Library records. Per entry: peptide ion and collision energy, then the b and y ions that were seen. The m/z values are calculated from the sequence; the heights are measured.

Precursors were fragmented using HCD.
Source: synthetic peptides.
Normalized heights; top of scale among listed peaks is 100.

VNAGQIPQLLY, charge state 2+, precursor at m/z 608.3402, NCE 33
182.081;58.0 = y1
214.119;29.6 = b2
285.156;14.6 = b3
295.165;40.9 = y2
342.177;5.5 = b4
408.249;3.5 = y3
470.236;38.0 = b5
583.320;100.0 = b6
633.361;55.4 = y5
680.373;10.8 = b7
746.445;6.8 = y6
808.431;80.2 = b8
921.515;40.1 = b9

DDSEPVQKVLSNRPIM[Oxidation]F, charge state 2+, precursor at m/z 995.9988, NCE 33
166.086;3.8 = y1
231.061;41.7 = b2
313.122;16.4 = y2
318.093;35.6 = b3
447.136;28.1 = b4
523.258;21.4 = y4
544.189;17.4 = b5
610.845;8.1 = y10²⁺
643.257;15.8 = b6
674.874;10.8 = y11²⁺
679.360;6.2 = y5
724.408;7.8 = y12²⁺
734.873;5.6 = b13²⁺
771.316;14.3 = b7
772.935;88.5 = y13²⁺
793.403;19.7 = y6
837.456;4.3 = y14²⁺
839.942;10.0 = b15²⁺
880.435;61.4 = y7
880.972;15.5 = y15²⁺
899.411;7.0 = b8
913.459;7.9 = b16²⁺
938.485;8.2 = y16²⁺
993.519;100.0 = y8
998.479;29.7 = b9
1092.587;92.8 = y9
1111.563;12.2 = b10
1220.682;51.8 = y10
1348.741;34.1 = y11
1447.809;6.9 = y12
1468.739;7.3 = b13
1544.862;27.0 = y13

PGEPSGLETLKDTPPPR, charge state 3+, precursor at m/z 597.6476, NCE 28
155.081;18.8 = b2
175.119;1.7 = y1
233.642;2.7 = y4²⁺
284.124;45.8 = b3
369.224;2.3 = y3
381.177;1.8 = b4
405.727;4.3 = y7²⁺
462.269;2.0 = y8²⁺
466.277;17.5 = y4
512.793;4.5 = y9²⁺
567.325;11.5 = y5
577.314;4.0 = y10²⁺
612.809;6.0 = b12²⁺
633.856;1.1 = y11²⁺
638.314;3.2 = b7
662.367;4.8 = y12²⁺
663.333;5.8 = b13²⁺
682.352;15.2 = y6
705.883;5.7 = y13²⁺
754.409;100.0 = y14²⁺
767.357;3.3 = b8
810.447;9.9 = y7
818.931;9.4 = y15²⁺
847.441;32.1 = y16²⁺
923.531;2.0 = y8
981.489;2.6 = b10
1153.621;1.3 = y10

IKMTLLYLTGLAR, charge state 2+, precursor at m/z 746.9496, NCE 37
175.119;37.6 = y1
242.186;27.6 = b2
373.227;17.5 = b3
416.262;16.8 = y4
517.309;15.1 = y5
630.393;24.4 = y6
793.457;68.0 = y7
863.506;10.7 = b7
906.541;52.8 = y8
1019.625;39.5 = y9
1120.672;67.3 = y10
1251.713;100.0 = y11

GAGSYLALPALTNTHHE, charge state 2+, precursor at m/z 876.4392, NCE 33
129.066;2.2 = b2
148.060;2.7 = y1
186.087;1.3 = b3
273.119;4.2 = b4
285.119;9.7 = y2
422.178;12.6 = y3
436.183;4.9 = b5
510.249;4.6 = y9²⁺
523.226;5.4 = y4
549.267;5.3 = b6
620.304;8.2 = b7
637.269;4.9 = y5
733.388;3.7 = b8
738.317;9.1 = y6
851.401;6.7 = y7
901.478;1.6 = b10
922.438;4.6 = y8
1019.490;100.0 = y9
1132.575;19.6 = y10
1203.612;20.2 = y11
1316.696;7.7 = y12
1479.759;1.7 = y13